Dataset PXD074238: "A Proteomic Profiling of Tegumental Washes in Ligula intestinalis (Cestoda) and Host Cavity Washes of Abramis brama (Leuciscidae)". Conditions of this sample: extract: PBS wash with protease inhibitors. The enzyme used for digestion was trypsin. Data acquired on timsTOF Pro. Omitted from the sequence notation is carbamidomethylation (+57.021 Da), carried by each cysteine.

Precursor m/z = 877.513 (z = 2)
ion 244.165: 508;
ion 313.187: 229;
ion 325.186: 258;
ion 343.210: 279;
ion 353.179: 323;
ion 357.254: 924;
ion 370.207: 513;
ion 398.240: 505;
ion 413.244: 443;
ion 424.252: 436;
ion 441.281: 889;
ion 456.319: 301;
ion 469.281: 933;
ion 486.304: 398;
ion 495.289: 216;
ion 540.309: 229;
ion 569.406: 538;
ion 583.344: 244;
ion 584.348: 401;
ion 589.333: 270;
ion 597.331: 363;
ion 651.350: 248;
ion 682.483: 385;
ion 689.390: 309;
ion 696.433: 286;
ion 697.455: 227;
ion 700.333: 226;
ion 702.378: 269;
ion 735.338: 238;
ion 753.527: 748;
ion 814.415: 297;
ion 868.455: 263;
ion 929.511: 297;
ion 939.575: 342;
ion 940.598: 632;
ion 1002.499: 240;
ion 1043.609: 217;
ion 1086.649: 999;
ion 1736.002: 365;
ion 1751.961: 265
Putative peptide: AQLGVQAFADALLVIPK, near certain
Modifications: none; Calculated mass: 1753.0138 Da; Share of listed intensity explained: 56%; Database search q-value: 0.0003
Interpreted peaks:
ion 244.165: 508 [y2];
ion 313.187: 229 [b3];
ion 325.186: 258 [unassigned];
ion 343.210: 279 [unassigned];
ion 353.179: 323 [b4-17];
ion 357.254: 924 [y3];
ion 370.207: 513 [b4];
ion 398.240: 505 [int QLGV];
ion 413.244: 443 [unassigned];
ion 424.252: 436 [unassigned];
ion 441.281: 889 [a5];
ion 456.319: 301 [y4];
ion 469.281: 933 [b5];
ion 486.304: 398 [unassigned];
ion 495.289: 216 [unassigned];
ion 540.309: 229 [unassigned];
ion 569.406: 538 [y5];
ion 583.344: 244 [unassigned];
ion 584.348: 401 [unassigned];
ion 589.333: 270 [unassigned];
ion 597.331: 363 [b6];
ion 651.350: 248 [b7-17];
ion 682.483: 385 [y6];
ion 689.390: 309 [unassigned];
ion 696.433: 286 [unassigned];
ion 697.455: 227 [unassigned];
ion 700.333: 226 [unassigned];
ion 702.378: 269 [unassigned];
ion 735.338: 238 [unassigned];
ion 753.527: 748 [y7];
ion 814.415: 297 [unassigned];
ion 868.455: 263 [b9-18];
ion 929.511: 297 [unassigned];
ion 939.575: 342 [y9];
ion 940.598: 632 [unassigned];
ion 1002.499: 240 [unassigned];
ion 1043.609: 217 [unassigned];
ion 1086.649: 999 [y10];
ion 1736.002: 365 [unassigned];
ion 1751.961: 265 [unassigned]